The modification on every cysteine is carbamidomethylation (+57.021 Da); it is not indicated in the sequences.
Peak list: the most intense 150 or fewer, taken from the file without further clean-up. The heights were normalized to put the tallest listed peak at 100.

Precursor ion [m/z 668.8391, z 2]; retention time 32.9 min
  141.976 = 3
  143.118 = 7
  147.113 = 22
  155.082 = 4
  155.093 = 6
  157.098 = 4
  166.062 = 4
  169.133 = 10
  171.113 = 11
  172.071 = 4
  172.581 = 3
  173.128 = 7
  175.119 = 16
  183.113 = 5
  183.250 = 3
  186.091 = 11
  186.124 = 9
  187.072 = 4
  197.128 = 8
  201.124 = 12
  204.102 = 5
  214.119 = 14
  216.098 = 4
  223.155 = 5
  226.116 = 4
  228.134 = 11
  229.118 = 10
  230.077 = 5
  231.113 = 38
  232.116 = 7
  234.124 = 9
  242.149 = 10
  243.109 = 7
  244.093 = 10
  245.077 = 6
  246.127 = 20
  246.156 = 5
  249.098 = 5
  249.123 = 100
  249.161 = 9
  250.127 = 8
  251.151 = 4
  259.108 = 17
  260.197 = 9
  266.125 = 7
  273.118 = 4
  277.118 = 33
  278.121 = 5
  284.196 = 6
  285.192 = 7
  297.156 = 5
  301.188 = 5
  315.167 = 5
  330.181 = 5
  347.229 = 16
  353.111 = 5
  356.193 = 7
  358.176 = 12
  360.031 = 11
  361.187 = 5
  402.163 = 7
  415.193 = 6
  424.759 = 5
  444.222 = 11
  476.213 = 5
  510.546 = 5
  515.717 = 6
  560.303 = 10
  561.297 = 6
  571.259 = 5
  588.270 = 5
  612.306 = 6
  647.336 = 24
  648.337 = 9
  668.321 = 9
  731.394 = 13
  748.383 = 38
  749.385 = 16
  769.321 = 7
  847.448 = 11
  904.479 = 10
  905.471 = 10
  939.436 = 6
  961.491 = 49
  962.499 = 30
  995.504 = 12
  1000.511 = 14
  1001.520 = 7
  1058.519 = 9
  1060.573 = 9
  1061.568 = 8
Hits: {"EFVGGVTGNESLK": "99%"}
Mods: none
Explained intensity: 54%
Bonds covered: 9 of 12
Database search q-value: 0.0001
Protein: CsbD-like domain-containing protein (MMYC01_200597, A0A175WH03)
Location: 92-104
Order taken from the database: E1-F2, G8-E10
Matched peaks:
- 147.113: y1
- 157.098: internal VG
- 172.071: internal GN
- 173.128: internal VT-CO
- 183.113: internal VT-H2O
- 201.124: internal VT
- 214.119: internal VGG
- 216.098: internal NE-CO
- 244.093: internal NE
- 249.123: a2
- 250.127: a2 iso1
- 259.108: b2-H2O
- 260.197: y2
- 273.118: internal TGN
- 277.118: b2
- 278.121: b2 iso1
- 315.167: y6-H2O 2+
- 347.229: y3
- 358.176: b3-H2O
- 361.187: internal FVGG
- 402.163: internal TGNE
- 415.193: b4-H2O
- 444.222: y9-NH3 2+
- 647.336: y6
- 648.337: y6 iso1
- 748.383: y7
- 749.385: y7 iso1
- 847.448: y8
- 904.479: y9
- 961.491: y10
- 962.499: y10 iso1
- 1060.573: y11
- 1061.568: y11 iso1

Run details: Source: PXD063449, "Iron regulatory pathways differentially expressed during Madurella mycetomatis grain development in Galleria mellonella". The sample was sourced from Madurella mycetomatis. Conditions of this sample: strain: MM55; material: mycelia; treatment: iron limitation; time: 7 days; medium: iron-deplete yeast nitrogen base with glucose and glutamine, pH 6.5; extract: SDS lysate, FASP tryptic digest. enzyme=trypsin. MS/MS on Q Exactive, fragmentation by HCD.